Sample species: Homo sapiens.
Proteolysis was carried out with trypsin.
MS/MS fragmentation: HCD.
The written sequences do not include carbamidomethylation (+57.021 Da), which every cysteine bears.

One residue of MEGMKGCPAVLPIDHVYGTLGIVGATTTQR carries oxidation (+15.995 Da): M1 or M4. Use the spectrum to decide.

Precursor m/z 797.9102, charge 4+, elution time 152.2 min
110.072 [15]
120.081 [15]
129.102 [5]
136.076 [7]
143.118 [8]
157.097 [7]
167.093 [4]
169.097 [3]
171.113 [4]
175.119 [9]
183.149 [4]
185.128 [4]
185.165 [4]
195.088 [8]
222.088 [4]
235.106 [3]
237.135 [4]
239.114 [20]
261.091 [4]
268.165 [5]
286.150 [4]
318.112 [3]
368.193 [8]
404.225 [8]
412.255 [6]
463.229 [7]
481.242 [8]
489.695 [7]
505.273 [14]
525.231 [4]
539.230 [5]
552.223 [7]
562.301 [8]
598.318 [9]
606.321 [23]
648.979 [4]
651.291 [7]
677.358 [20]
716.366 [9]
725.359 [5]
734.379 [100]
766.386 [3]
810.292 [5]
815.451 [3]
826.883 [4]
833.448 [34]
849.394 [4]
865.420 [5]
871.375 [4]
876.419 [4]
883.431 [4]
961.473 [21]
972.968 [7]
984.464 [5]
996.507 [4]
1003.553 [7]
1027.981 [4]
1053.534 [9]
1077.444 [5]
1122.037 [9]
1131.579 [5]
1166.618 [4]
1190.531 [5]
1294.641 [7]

The answer is M4, corresponding to MEGM[Oxidation]KGCPAVLPIDHVYGTLGIVGATTTQR. On the basis of b2 at 261.091 and b3 at 318.112, the site that fits is M4, not M1.

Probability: 98%
Peak labels: y1 175.119, y3 404.225, y4 505.273, y5 606.321, y6 677.358, y7 734.379, y8 833.448, y10 1003.553, b2 261.091, b3 318.112, b7 810.292, b9(2+) 489.695, b10 1077.444, b10(2+) 539.230, b11 1190.531, b15(2+) 826.883, b16(2+) 876.419, b21(2+) 1122.037, y2-NH3 286.150, y7-H2O 716.366, b19-H2O(2+) 1027.981, internal VG-CO 129.102, internal AV-CO 143.118, internal VG 157.097, internal PA 169.097, internal AV 171.113, internal HV 237.135, internal PAV 268.165, internal PIDH 463.229, internal PIDHV 562.301, internal PIDHVY 725.359, imm H 110.072, imm Y 136.076